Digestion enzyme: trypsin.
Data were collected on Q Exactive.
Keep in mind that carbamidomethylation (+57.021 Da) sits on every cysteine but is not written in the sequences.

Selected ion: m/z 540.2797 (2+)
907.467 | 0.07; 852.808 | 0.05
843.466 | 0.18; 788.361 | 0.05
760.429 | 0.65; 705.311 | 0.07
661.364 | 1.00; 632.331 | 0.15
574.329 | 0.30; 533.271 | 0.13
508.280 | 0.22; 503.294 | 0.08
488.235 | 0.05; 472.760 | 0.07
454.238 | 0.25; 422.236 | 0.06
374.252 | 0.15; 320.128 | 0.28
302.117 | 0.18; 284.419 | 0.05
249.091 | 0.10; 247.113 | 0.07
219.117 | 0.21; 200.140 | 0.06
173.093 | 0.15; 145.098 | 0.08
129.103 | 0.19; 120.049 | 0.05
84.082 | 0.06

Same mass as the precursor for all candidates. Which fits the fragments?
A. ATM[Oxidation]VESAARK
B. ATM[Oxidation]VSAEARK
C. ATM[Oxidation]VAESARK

Select B (ATM[Oxidation]VSAEARK). Number of matched b and y ions: 7 for A, 9 for B and 7 for C.

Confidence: 0.99
Ions assigned:
661.364 y6+
760.429 y7+
574.329 y5+
320.128 b3+
454.238 y8++
508.280 p-CH4SO++
219.117 internal M[Oxidation]V-CO
129.103 y1-H2O+
302.117 b3-H2O+
843.466 y8-CH4SO+
374.252 y3+
173.093 b2+
249.091 internal TM[Oxidation]
145.098 a2+
503.294 y4+
907.467 y8+
247.113 internal M[Oxidation]V
422.236 y8-CH4SO++
84.082 immonium K-NH3